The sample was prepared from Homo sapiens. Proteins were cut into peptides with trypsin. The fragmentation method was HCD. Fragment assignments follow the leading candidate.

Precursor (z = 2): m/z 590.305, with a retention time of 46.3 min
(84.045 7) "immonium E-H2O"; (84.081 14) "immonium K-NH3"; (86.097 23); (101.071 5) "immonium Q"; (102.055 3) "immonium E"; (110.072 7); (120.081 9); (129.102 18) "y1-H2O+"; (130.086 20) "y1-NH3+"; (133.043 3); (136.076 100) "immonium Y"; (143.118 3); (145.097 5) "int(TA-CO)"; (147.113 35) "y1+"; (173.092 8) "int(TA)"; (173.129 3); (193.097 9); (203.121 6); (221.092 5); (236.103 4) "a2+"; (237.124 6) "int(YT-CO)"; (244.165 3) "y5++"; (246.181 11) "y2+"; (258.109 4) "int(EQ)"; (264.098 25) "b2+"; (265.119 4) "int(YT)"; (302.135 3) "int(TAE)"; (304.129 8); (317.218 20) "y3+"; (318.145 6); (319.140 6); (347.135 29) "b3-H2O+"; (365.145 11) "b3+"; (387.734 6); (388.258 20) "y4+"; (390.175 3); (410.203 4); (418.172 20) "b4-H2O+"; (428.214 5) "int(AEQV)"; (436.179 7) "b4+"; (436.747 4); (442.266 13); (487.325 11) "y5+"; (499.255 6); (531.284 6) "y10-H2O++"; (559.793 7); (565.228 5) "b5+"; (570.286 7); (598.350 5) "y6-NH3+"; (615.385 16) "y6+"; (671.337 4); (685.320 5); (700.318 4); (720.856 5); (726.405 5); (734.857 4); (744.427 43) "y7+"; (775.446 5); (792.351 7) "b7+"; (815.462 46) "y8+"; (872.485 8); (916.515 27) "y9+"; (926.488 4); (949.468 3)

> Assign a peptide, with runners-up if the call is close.
(+43.01)-GYTAEQVAAVK, high

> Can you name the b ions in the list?
b2, b3, b4, b5 and b7.

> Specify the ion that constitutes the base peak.
Peak m/z 136.076 -> immonium Y: the immonium ion of tyrosine.